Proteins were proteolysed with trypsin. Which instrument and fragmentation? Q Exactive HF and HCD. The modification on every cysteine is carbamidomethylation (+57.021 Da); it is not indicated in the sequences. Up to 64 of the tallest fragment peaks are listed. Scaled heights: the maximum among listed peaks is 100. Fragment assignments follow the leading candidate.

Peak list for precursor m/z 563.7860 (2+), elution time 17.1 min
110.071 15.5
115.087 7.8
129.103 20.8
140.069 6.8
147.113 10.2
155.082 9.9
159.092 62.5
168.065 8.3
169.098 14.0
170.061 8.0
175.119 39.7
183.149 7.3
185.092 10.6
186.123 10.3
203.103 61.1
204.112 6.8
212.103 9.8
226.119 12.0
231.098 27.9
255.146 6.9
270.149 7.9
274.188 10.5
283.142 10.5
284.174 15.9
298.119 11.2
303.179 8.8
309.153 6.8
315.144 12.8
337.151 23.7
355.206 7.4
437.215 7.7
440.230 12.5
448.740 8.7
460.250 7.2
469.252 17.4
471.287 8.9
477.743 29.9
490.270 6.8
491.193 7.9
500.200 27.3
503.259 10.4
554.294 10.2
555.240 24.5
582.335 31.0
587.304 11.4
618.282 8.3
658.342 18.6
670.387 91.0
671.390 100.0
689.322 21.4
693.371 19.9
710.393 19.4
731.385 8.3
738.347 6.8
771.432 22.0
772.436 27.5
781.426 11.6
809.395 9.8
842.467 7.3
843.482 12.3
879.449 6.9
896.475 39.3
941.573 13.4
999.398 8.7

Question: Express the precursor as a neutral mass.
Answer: By the relation M = (m/z − 1.00728) × 2, M is 1125.557 Da.

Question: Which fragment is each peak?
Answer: 110.071 Imm-H, 129.103 y1-H2O, 147.113 y1, 159.092 Imm-W, 203.103 a2, 231.098 b2, 284.174 y2, 355.206 y3, 440.230 y7-NH3(2+), 448.740 y7(2+), 469.252 y4, 582.335 y5, 693.371 y6-NH3, 710.393 y6, 879.449 y7-NH3, 896.475 y7

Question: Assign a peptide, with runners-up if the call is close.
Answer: TEWQLNAHK
Reliability: 99%

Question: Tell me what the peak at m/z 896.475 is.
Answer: The signal at m/z 896.475 corresponds to y7, namely the last 7 residues (WQLNAHK), charge 1+.